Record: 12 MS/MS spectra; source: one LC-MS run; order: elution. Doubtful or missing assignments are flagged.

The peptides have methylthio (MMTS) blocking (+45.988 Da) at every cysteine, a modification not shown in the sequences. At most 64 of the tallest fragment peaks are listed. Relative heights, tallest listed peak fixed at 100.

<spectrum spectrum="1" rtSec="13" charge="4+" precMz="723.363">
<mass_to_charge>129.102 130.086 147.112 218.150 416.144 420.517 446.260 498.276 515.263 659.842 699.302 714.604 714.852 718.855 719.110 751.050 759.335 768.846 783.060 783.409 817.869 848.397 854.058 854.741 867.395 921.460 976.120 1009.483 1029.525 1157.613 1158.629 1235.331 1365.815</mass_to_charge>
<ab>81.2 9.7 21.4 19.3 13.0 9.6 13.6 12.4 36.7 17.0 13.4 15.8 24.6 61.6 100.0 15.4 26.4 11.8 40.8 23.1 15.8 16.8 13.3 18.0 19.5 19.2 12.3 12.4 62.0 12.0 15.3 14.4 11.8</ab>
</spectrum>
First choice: none found

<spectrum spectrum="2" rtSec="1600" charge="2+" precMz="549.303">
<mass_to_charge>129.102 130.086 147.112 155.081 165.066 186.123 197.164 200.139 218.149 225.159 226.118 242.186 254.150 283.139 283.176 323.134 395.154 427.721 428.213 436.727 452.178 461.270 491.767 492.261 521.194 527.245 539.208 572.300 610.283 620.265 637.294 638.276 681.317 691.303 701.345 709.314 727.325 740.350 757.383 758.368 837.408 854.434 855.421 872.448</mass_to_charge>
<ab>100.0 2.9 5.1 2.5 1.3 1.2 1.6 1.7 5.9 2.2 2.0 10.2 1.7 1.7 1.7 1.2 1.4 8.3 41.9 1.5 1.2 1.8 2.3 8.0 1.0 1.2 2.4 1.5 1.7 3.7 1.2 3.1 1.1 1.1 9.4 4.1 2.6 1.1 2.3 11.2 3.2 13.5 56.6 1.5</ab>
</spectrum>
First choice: no reliable match

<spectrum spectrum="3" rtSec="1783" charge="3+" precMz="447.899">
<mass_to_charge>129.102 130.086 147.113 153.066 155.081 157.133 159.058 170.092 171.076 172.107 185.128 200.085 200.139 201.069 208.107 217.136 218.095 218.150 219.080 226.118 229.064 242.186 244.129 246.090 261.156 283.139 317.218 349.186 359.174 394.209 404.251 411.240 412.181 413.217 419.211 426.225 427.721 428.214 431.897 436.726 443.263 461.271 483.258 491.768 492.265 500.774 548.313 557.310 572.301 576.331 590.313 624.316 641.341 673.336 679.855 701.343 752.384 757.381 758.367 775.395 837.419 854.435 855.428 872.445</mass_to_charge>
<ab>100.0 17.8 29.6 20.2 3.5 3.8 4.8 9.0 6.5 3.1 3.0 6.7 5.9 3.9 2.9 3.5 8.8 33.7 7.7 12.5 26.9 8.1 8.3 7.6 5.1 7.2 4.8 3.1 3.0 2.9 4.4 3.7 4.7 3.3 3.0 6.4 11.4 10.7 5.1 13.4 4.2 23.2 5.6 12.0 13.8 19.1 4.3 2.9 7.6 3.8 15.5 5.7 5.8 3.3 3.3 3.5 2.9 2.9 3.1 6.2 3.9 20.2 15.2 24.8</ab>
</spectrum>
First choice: no confident match

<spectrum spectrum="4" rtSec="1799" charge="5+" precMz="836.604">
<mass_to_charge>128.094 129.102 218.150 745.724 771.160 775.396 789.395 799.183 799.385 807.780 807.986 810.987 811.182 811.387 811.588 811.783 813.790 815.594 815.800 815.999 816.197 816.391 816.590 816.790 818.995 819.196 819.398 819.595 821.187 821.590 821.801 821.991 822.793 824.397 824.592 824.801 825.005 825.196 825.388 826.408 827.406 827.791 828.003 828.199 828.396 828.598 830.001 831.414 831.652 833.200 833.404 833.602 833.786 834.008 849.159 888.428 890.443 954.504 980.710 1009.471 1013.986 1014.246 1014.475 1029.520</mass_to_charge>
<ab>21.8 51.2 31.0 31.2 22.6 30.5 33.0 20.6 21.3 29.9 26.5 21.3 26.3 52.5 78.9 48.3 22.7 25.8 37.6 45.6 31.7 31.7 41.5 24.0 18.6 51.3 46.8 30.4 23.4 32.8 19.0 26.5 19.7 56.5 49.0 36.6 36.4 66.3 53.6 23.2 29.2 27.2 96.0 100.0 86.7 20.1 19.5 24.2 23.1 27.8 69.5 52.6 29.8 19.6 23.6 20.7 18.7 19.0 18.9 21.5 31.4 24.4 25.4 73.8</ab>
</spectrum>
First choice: none found

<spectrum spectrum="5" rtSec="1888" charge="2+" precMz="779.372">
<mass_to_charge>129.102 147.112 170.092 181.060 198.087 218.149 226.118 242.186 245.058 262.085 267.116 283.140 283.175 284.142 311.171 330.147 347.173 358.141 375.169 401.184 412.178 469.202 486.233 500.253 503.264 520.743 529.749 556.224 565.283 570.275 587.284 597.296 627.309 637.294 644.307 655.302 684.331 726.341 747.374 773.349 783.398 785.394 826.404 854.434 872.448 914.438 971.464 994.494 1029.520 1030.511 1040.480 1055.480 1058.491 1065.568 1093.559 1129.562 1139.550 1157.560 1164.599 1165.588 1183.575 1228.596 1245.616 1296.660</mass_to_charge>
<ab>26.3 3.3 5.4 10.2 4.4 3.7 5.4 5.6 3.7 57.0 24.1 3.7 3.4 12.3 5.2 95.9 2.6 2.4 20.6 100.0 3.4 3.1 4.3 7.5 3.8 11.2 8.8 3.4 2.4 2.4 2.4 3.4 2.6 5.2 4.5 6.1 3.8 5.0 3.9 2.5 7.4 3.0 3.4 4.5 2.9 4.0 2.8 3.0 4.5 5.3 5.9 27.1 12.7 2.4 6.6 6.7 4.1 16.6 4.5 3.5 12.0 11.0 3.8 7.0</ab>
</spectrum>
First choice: REDVSGIASCVFTK
Certainty: 0.85
Next best: other [0.15]
Molecular formula: C65H108N18O22S2
Backbone bonds with an ion: 5 of 13
Protein match: LLGL scribble cell polarity complex component 2 (LLGL2, Q6P1M3)
Taxon: Homo sapiens
Residues whose order the peaks leave open: R1-D3, I7-T13
Fragment assignments: y1-H2O (129.102) | y1 (147.112) | b3 (401.184) | y9(2+) (486.233) | b4 (500.253) | y10-H2O(2+) (520.743) | y10(2+) (529.749) | y11-H2O(2+) (570.275) | b5 (587.284) | b6 (644.307) | y8 (914.438) | y9 (971.464) | y10-H2O (1040.480) | y10 (1058.491) | y11-H2O (1139.550) | y11 (1157.560)

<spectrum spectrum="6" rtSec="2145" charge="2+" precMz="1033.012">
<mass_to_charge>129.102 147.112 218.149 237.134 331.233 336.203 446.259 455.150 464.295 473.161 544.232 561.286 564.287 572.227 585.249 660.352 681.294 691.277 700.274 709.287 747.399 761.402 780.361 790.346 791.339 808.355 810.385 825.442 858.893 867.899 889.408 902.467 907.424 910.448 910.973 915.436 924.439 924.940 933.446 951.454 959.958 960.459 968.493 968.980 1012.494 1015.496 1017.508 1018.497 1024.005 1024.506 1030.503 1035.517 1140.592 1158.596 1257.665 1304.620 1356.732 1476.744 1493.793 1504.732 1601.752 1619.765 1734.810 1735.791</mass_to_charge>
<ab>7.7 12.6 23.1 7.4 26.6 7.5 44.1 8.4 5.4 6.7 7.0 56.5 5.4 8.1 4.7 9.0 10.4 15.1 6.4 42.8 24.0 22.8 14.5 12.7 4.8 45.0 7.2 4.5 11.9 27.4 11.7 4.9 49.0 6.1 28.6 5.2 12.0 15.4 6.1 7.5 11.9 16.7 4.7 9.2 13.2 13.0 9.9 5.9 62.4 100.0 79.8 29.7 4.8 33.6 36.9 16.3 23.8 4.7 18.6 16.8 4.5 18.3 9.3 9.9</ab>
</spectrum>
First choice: no confident match

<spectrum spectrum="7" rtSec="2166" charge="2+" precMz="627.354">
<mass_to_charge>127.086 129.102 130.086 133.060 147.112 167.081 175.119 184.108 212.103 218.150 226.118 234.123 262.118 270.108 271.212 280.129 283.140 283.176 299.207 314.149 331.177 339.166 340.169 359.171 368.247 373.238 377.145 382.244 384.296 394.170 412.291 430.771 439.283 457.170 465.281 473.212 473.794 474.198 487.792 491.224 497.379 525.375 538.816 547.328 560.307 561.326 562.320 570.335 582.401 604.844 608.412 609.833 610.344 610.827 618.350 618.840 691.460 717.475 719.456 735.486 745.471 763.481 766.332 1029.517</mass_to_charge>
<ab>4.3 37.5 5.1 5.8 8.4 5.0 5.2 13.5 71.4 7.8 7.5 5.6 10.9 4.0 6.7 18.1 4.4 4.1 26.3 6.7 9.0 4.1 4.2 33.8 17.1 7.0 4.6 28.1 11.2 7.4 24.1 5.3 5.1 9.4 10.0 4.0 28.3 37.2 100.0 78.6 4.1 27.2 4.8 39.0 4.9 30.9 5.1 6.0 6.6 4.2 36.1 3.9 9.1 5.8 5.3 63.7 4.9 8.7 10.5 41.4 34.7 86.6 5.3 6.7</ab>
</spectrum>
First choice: no confident match

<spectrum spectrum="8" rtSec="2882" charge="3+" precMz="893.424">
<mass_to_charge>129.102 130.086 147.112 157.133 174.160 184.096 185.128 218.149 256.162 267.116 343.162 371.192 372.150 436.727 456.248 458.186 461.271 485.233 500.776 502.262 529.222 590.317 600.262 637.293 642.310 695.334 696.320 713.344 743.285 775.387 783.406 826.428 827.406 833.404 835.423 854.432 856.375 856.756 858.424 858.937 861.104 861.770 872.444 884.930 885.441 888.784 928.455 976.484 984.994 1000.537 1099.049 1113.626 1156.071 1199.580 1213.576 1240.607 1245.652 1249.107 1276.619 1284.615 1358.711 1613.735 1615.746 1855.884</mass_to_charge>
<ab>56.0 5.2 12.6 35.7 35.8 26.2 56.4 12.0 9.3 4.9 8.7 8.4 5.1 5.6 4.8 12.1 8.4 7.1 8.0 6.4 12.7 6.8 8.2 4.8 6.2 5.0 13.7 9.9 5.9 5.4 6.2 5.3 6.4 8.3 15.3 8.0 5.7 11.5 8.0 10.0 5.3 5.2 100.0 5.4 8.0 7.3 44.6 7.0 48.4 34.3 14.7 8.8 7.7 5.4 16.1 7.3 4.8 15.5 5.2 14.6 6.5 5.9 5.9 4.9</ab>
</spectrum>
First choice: none found

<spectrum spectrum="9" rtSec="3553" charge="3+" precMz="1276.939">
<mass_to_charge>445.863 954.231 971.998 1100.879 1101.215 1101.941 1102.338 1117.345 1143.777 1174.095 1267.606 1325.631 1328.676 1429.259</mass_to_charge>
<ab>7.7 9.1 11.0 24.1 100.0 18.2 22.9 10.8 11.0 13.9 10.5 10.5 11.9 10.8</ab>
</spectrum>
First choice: no reliable match

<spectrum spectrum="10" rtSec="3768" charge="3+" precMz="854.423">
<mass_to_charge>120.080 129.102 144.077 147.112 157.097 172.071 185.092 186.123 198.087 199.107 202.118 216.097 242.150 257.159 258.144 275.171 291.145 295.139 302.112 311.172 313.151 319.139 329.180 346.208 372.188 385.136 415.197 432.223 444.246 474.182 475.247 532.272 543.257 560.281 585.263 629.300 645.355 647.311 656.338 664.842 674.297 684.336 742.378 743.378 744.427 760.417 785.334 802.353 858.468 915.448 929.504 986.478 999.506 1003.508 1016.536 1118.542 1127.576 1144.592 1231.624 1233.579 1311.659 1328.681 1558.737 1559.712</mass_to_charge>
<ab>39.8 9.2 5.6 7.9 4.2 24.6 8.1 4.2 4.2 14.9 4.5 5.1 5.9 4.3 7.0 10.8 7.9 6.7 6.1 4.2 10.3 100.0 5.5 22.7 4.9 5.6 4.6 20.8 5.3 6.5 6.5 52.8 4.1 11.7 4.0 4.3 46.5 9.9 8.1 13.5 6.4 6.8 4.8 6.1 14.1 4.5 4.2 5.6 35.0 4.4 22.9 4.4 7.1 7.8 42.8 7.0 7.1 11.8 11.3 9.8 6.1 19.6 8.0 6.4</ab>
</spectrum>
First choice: no confident match

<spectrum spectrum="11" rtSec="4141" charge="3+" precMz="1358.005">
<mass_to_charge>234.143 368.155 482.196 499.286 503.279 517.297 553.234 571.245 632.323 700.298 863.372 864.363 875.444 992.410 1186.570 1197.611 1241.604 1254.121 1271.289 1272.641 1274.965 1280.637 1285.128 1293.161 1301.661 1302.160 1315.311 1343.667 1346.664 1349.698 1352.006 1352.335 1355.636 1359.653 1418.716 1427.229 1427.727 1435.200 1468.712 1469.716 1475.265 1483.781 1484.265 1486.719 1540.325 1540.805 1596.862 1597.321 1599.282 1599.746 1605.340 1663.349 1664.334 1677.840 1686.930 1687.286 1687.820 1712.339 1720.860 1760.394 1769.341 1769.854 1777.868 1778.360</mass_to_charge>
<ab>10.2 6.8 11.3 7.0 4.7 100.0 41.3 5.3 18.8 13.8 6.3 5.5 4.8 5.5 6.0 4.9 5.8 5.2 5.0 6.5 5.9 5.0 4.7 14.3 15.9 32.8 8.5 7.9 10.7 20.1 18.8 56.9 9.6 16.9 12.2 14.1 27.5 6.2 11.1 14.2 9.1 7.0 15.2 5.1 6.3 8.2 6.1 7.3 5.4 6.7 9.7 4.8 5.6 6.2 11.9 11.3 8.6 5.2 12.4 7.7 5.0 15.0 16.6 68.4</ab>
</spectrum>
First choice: unknown

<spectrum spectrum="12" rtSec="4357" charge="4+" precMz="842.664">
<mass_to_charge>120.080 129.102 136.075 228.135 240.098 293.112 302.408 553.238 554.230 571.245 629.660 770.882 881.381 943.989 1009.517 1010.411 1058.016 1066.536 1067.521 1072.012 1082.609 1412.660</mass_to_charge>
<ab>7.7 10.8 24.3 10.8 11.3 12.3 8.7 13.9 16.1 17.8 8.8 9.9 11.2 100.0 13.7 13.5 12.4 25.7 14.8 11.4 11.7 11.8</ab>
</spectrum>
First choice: EQQNAFYEILNMPNLNEEQRNGFIQSLK
Certainty: 0.60
Next best: other [0.40]
Fragment assignments: imm(F) (120.080) | y1-H2O (129.102) | imm(Y) (136.075) | int. LN (228.135) | b2-H2O (240.098) | int. YE (293.112) | b5-H2O (553.238) | b5-NH3 (554.230) | b5 (571.245) | y16(3+) (629.660) | b7 (881.381) | y16(2+) (943.989) | y17(2+) (1009.517) | b8 (1010.411) | y18-NH3(2+) (1058.016) | y18(2+) (1066.536)

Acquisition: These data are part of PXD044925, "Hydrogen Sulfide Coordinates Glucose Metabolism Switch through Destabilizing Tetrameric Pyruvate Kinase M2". The sample is from Homo sapiens. Sample details: strain: MDA-MB-231; material: cell lysate; treatment: sodium hydrosulfide (NaHS); dose: 100 nM for 30 min; extract: anti-PKM2 immunoprecipitation. Proteins were digested with trypsin. These are HCD spectra.